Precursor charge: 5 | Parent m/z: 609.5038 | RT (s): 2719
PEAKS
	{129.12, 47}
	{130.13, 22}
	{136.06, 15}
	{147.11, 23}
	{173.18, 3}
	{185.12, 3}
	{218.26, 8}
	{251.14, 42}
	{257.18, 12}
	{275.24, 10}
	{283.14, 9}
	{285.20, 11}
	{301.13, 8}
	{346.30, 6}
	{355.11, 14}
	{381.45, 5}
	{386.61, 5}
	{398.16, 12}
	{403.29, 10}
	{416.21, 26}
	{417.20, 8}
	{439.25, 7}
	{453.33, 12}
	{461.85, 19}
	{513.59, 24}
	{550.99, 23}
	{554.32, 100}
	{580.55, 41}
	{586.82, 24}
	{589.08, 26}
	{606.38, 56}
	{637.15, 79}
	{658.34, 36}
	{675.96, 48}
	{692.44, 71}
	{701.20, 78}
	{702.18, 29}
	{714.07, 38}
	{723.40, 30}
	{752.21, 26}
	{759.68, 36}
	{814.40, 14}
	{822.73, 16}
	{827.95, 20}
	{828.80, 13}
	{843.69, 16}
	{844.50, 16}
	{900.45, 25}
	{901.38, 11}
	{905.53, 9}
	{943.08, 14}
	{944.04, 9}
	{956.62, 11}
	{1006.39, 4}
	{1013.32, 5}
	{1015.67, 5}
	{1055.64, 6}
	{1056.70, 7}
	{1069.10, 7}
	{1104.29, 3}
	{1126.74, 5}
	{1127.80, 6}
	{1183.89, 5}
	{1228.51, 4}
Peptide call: DYHFKVDNDENEHQLSLRTVSLGAGAK
Confidence in the match: 0.99
Chemical formula: C131H203N39O45 | Precursor error: +1.0 ppm | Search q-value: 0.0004 | Protein match: Nucleophosmin (NPM1, P06748) | Precursor neutral mass: 3042.483 Da
Peaks accounted for: y(1)-H2O (129.12) | Imm-Y (136.06) | y(1) (147.11) | y(2) (218.26) | a(2) (251.14) | y(3)-H2O (257.18) | y(3) (275.24) | b(3)-H2O (398.16) | y(5) (403.29) | b(3) (416.21) | b(3) M+1 (417.20) | b(7)^2+ (453.33) | y(15)^3+ (513.59) | y(12)^2+ (580.55) | y(13)^2+ (637.15) | b(16)^3+ (658.34) | y(19)^3+ (675.96) | y(14)^2+ (701.20) | y(20)^3+ (714.07) | y(21)^3+ (752.21) | b(13)^2+ (822.73) | y(23)^3+ (827.95) | b(21)^3+ (843.69) | b(23)^3+ (900.45) | b(7) (905.53) | b(15)^2+ or b(25)^3+ (943.08) | y(19)^2+ (1013.32) | y(11)-NH3 (1055.64) | y(21)^2+ (1127.80)

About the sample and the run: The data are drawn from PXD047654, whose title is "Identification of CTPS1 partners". The biological source of the sample is Homo sapiens. Digestion: trypsin. Which instrument and fragmentation? Orbitrap Fusion and HCD. Expect fragment mass errors of up to 0.5 m/z.